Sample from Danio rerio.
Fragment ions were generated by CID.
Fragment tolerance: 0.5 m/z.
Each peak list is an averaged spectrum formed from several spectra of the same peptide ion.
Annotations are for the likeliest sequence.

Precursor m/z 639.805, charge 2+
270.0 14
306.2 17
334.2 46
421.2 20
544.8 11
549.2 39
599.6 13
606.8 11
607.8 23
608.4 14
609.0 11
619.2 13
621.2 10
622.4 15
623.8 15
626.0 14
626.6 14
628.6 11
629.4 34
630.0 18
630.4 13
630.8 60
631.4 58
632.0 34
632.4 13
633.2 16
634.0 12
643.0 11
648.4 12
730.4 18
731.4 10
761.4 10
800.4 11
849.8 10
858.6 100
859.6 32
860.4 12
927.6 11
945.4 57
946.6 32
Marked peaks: y5 549.2; y6 +V 648.4; y7 +L 761.4; y8 +P 858.6; y9 +S 945.4; b2 +M(+15.99)W 334.2; b3 +S 421.2; b6 +PLV 730.4; y9-H2O 927.6; a2 306.2; prec-H2O++ 630.8; b6 M+1 731.4; y8 M+1 859.6; y9 M+1 946.6
Peptide call: M(+15.99)WSPLVTEDGK - very high
Mods: oxidation on M1 | Calculated mass: 1277.5962 Da | Bonds covered: 5 of 10 | Residues the ladder does not order: M1-W2, T7-K11